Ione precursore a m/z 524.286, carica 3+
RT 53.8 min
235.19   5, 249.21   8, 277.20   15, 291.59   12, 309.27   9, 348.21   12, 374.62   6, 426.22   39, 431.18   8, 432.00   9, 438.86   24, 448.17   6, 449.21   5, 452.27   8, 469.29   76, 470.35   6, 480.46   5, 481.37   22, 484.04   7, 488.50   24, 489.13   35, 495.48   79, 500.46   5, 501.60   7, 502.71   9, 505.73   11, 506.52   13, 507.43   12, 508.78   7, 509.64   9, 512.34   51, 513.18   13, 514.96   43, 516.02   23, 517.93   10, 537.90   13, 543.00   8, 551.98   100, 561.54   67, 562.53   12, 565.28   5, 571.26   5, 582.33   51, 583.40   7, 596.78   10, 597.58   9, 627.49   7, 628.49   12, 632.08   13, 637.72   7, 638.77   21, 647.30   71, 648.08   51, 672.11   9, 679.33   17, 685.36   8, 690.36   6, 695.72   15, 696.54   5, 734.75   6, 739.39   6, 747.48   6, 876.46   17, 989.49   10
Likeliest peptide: LAHPSLAGELLC(+57.02)QR(+6.02)
Conf.: 99%
Modified residues: carbamidomethylation on C12 and a heavy SILAC label on R14
Intensity explained: 39%
Bond coverage: 7 of 13
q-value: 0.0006
Species: Mus musculus
Observed mass: 1569.836 Da
Peak identities:
mz,ion
235.19,y3++
309.27,y2
348.21,y5++
438.86,b9++
452.27,y3-NH3
469.29,y3
470.35,y3 M+1
495.48,b10++
506.52,b5
543.00,b11-H2O++
551.98,b11++
565.28,y4-NH3
582.33,y4
583.40,y4 M+1
632.08,b12++
690.36,b7
695.72,b13++ or y5
747.48,b8
876.46,b9
989.49,b10

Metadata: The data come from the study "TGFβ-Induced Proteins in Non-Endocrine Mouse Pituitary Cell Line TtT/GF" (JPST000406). Sample source (organism): Mus musculus. The protease used was trypsin. Recorded on LTQ Orbitrap. Fragment masses are of low resolution, good to about 0.5 m/z.